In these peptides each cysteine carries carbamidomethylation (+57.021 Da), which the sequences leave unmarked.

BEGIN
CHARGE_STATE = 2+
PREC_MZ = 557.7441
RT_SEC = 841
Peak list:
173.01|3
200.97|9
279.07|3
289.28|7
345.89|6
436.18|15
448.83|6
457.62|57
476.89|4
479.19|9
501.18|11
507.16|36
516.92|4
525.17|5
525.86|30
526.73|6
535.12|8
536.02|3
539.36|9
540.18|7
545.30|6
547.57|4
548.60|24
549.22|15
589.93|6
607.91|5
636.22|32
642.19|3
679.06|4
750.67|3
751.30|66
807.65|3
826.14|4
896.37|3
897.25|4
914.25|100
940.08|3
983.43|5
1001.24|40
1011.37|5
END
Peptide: ISYDEAM(+15.99)NR 0.99
Mods: oxidation on M7
Molecular formula: C45H71N13O18S
Calculated mass: 1113.4761 Da
Cleavages seen: 7 of 8
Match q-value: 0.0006
Peak identities:
mz,ion
914.25,y7
751.30,y6
457.62,y7(2+)
1001.24,y8
507.16,y4
636.22,y5
548.60,precursor-H2O(2+)
436.18,y3
501.18,y8(2+)
200.97,b2
479.19,b4
289.28,y2
983.43,y8-H2O
826.14,b7
897.25,y7-NH3
679.06,b6
173.01,a2
896.37,y7-H2O

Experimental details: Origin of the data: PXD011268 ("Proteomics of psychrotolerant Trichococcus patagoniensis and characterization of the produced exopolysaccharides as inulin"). The sample comes from Trichococcus patagoniensis. Sample details: strain: DSM 18806T; material: cells; treatment: growth at 30 °C; extract: French press lysate, in-gel tryptic digest; fraction: gel slice a. The digest was prepared with trypsin. The instrument was LTQ Orbitrap, and the fragmentation method was CID. The fragment scans are low resolution (about ±0.5 m/z).